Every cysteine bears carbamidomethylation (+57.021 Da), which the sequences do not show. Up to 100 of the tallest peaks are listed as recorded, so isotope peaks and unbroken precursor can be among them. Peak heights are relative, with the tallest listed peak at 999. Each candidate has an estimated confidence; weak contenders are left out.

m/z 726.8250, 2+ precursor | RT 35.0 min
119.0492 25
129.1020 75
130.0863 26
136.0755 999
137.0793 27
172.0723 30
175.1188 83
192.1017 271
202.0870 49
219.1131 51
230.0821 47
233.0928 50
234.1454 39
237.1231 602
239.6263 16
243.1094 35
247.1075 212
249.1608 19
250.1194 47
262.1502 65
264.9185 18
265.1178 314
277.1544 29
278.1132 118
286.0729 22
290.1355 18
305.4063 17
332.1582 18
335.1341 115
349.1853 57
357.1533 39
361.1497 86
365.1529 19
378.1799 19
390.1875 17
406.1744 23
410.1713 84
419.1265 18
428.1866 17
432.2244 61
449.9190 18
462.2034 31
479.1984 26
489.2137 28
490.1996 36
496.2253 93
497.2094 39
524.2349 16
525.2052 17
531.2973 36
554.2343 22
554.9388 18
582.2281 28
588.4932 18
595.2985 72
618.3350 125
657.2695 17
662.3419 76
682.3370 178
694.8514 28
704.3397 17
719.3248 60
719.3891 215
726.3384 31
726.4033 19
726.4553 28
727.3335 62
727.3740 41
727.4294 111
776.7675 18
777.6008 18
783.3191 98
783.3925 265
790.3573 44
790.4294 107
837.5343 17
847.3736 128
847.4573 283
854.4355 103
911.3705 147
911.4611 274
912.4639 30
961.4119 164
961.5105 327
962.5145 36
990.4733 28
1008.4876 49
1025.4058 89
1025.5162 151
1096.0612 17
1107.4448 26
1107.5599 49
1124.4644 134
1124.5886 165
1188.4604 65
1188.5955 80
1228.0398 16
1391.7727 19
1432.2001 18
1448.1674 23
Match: YTYNGATSVM(ox)SSR
Match probability: 99%
Modified residues: oxidation on M10 | Molecular formula: C60H93N17O23S | Theoretical neutral mass: 1451.6351 Da | Matched intensity: 34% | Protein: Claudin-10 (CLDN10, P78369) | Taxon: Homo sapiens | Precursor neutral mass: 1451.635 Da | Residues whose order the peaks leave open: Y1-T2, N4-S8
Peak labels: 136.08 = imm. Y, 137.08 = imm. Y iso1, 175.12 = y1, 237.12 = a2, 243.11 = internal NGA, 247.11 = b2-H2O, 262.15 = y2, 265.12 = b2, 332.16 = y3-NH3, 349.19 = y3, 406.17 = internal YNGA, 410.17 = b3-H2O, 428.19 = b3, 432.22 = y4-CH4SO, 479.20 = y4-NH3, 496.23 = y4, 525.21 = b4-NH3, 582.23 = b5-NH3, 595.30 = y5

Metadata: The sample was taken from Homo sapiens. Conditions of this sample: clinical group: histologically normal; time: adult; material: frontal cortex; extract: basic reversed-phase peptide fractionation; method: basic reversed-phase fractionation, LTQ Orbitrap Elite; fraction: 21. The proteins had been digested by trypsin. The method of fragmentation was HCD.